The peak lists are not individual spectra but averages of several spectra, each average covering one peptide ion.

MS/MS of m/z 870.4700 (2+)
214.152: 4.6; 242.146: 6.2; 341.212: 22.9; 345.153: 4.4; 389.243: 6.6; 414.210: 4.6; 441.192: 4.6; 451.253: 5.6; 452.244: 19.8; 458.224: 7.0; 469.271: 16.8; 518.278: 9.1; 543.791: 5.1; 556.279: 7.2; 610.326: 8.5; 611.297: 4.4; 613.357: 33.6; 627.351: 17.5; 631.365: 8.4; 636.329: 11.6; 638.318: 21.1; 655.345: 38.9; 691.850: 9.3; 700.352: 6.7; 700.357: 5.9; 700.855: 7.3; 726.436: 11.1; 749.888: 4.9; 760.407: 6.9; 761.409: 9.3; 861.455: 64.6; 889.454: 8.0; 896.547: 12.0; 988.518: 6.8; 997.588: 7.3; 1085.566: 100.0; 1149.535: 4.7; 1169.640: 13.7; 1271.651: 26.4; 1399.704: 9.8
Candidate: QLVQWPVEEIETLR
Certainty: 0.99
Chemical formula: C79H126N20O24
Monoisotopic mass: 1738.9254 Da
Explained intensity: 82%
Cleavages seen: 10 of 13
Order taken from the database: Q1-L2, T12-R14
Fragment ions: 214.152 -> a2, 242.146 -> b2, 341.212 -> b3, 389.243 -> y3, 414.210 -> VQW internal, 451.253 -> b4-H2O, 452.244 -> b4-NH3, 469.271 -> b4, 518.278 -> y4, 613.357 -> y5-H2O, 627.351 -> a5, 631.365 -> y5, 636.329 -> y10^2+, 638.318 -> b5-NH3, 655.345 -> b5, 691.850 -> y11-NH3^2+, 700.357 -> y11^2+, 700.855 -> y11^2+ isotope, 749.888 -> y12^2+, 760.407 -> y6, 861.455 -> prec-H2O^2+, 889.454 -> y7, 988.518 -> y8, 1085.566 -> y9, 1271.651 -> y10, 1399.704 -> y11

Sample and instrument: The sample was prepared from Zea mays. Fragmented using CID.